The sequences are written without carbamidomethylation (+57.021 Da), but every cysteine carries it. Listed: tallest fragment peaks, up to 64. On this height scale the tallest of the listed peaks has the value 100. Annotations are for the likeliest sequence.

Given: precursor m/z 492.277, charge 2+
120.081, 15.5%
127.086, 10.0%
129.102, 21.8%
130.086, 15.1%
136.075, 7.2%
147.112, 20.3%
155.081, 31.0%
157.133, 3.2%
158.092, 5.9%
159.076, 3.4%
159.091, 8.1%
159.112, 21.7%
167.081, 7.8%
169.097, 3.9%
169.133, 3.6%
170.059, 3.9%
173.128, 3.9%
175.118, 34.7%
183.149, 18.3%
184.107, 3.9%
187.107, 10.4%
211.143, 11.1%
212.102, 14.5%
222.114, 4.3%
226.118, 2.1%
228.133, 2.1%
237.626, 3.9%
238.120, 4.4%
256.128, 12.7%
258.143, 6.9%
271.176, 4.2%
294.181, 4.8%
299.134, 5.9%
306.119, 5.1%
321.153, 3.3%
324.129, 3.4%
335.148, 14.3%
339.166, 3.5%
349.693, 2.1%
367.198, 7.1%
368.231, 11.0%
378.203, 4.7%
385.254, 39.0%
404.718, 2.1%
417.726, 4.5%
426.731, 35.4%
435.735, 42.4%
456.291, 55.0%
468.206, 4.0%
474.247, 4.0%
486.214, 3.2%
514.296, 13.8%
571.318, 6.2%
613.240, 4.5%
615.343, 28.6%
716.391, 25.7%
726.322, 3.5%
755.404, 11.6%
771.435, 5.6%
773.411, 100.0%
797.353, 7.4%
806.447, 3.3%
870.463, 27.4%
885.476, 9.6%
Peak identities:
127.086,PG-CO internal
155.081,PG internal
158.092,y1-NH3
159.076,GT internal
175.118,y1
183.149,a2
211.143,b2
238.120,PGT-H2O internal
256.128,PGT internal
271.176,y2-NH3
349.693,y6-H2O^2
368.231,y3-NH3
378.203,y7-H2O^2
385.254,y3
426.731,y8-H2O^2
435.735,y8^2
486.214,PGTTE internal
514.296,y4
615.343,y5
716.391,y6
755.404,y7-H2O
773.411,y7
870.463,y8
Putative peptide: LPGTTEPLR (prob. 0.99)
Modified residues: none
Monoisotopic mass: 982.5447 Da
Bonds covered: 7 of 8
Source protein: Protein KTI12 homolog (Kti12, Q9D1R2)
Residues: 297-305
Measured neutral mass: 982.539 Da
Probable co-eluting peptide: SVALYDCR (2+, m/z 492.23): b2 187.107, b3 258.143, y2 335.148, y4 613.240, y5 726.322, y6 797.353

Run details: Material from Mus musculus was analysed. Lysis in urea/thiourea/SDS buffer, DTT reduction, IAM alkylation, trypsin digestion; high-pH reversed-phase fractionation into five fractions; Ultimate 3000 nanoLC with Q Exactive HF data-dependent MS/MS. Recorded for this sample: material: male germ cells; fraction: fraction 1. Proteolysis was carried out with trypsin. Fragmentation was carried out by HCD, with Q Exactive HF as the instrument.